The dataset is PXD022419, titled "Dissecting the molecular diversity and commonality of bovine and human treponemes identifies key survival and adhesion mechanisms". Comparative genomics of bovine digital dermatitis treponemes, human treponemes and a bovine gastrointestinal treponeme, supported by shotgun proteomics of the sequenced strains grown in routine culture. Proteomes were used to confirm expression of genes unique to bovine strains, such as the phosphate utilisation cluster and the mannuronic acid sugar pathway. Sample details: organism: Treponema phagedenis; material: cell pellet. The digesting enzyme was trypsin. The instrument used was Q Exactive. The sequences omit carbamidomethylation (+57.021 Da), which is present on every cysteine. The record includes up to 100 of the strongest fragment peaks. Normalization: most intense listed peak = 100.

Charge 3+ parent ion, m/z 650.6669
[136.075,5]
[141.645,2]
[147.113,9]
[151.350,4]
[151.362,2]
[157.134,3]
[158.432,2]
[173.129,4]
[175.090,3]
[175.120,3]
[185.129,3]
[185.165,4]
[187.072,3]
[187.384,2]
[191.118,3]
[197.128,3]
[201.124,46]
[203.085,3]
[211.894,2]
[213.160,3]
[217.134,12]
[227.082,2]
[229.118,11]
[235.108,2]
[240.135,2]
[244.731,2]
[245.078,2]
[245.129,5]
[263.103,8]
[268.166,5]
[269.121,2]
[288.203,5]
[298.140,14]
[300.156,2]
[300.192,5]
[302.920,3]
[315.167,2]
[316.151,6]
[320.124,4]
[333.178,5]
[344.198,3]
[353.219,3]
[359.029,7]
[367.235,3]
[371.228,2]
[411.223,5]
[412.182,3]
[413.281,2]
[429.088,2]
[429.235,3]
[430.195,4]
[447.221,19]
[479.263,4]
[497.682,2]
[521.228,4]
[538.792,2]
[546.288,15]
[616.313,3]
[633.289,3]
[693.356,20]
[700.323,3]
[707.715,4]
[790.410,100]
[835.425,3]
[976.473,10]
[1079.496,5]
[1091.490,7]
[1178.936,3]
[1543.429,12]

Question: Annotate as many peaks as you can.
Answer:
- 147.113: y1+ +K
- 333.178: y3+ +GE
- 447.221: y4+ +N
- 546.288: y5+ +V
- 693.356: y6+ +F
- 790.410: y7+ +P
- 976.473: y9+ +GE
- 1091.490: y10+ +D
- 229.118: b2+ +DL
- 316.151: b3+ +S
- 429.235: b4+ +L
- 315.167: y3-H2O+
- 430.195: y4-NH3+
- 298.140: b3-H2O+
- 411.223: b4-H2O+
- 201.124: a2+
- 157.134: int. LA-CO
- 185.129: int. LA
- 185.165: int. LV-CO
- 187.072: int. GE
- 213.160: int. LV
- 217.134: int. PF-CO
- 235.108: int. FD-CO
- 245.129: int. PF
- 263.103: int. FD
- 300.192: int. SLV
- 320.124: int. FDG
- 344.198: int. PFV

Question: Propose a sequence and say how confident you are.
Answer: DLSLVLAFDGEPFVNGEK
Match confidence: 0.99

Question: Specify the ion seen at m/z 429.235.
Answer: That's b4+ at m/z 429.235, in other words the first 4 residues (DLSL), charge 1+.

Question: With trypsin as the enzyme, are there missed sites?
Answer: Missed cleavages: none.